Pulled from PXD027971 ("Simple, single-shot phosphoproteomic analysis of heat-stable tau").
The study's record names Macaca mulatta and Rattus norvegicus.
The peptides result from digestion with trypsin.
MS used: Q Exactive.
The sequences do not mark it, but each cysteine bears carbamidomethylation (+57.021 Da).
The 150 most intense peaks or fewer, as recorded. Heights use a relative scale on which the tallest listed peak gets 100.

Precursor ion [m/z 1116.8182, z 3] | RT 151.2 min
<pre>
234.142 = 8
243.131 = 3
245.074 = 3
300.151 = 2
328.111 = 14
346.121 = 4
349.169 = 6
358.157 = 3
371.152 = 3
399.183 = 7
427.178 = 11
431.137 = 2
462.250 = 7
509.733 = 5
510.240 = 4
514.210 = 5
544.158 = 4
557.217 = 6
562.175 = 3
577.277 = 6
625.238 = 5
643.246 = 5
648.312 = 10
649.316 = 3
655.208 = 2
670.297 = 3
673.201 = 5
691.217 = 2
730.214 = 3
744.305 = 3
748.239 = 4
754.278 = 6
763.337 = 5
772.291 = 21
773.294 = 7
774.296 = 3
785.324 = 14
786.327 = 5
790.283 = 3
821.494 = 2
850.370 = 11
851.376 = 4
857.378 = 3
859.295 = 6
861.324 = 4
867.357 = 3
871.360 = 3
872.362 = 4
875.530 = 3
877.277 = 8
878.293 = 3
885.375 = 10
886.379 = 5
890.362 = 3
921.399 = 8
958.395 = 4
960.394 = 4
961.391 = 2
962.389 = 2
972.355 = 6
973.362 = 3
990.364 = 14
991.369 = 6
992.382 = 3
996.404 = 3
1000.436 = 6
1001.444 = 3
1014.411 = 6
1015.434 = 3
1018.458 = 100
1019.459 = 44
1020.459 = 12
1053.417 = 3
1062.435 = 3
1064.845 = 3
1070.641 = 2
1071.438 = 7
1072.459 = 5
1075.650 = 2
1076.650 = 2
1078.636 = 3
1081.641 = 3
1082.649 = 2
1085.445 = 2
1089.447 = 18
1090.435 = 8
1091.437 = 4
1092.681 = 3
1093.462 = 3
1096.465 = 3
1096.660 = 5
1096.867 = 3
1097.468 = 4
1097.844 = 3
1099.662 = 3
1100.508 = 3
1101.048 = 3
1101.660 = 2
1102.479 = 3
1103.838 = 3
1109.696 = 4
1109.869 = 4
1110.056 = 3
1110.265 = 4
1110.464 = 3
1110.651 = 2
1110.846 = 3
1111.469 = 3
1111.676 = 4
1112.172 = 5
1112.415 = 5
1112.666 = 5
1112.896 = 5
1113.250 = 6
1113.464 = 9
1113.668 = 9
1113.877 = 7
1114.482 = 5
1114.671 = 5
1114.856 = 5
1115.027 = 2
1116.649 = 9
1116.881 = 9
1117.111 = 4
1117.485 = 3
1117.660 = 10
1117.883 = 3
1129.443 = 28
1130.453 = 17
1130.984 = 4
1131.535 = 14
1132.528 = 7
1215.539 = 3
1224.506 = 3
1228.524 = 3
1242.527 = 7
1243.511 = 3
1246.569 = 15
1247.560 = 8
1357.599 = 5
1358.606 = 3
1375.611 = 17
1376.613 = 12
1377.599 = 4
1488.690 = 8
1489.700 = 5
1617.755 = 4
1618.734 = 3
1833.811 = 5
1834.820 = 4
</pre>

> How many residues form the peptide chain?
Residues: 31.

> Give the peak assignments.
mz,ion
234.142,y2 +SK
349.169,y3 +D
462.250,y4 +L
577.277,y5 +D
648.312,y6 +A
763.337,y7 +D
850.370,y8 +S
921.399,y9 +A
1018.458,y10 +P
509.733,y10++
1131.535,y11 +L
1246.569,y12 +D
1375.611,y13 +E
1488.690,y14 +I
1833.811,y17 +SEE
562.175,b5
691.217,b6 +E
748.239,b7 +G
877.277,b8 +E
990.364,b9 +L
1357.599,y13-H2O
673.201,b6-H2O
972.355,b9-H2O
243.131,internal-EL
245.074,internal-DE
300.151,internal-GEL
328.111,internal-PDD
346.121,internal-SEE
358.157,internal-IED
371.152,internal-PASD
427.178,internal-VPDD
431.137,internal-DEGE
514.210,internal-PDDVS
557.217,internal-PASDAD
643.246,internal-PDDVSE
649.316,y6 isotope
851.376,y8 isotope
973.362,b9-H2O isotope
991.369,b9 isotope
1019.459,y10 isotope
1020.459,y10 2nd isotope
1132.528,y11 isotope
1358.606,y13-H2O isotope
1376.613,y13 isotope
1489.700,y14 isotope
1834.820,y17 isotope

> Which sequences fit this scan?
1. EAMDDEGELVPDDVSEEIEDLPASDADLDSK: 0.99

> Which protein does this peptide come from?
Ankyrin 2 (Ank2, F1M5N3, Rattus norvegicus), residues 3132 to 3162; the same sequence is also encoded elsewhere (other genes: 1).

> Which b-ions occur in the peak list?
b5, b6, b7, b8 and b9.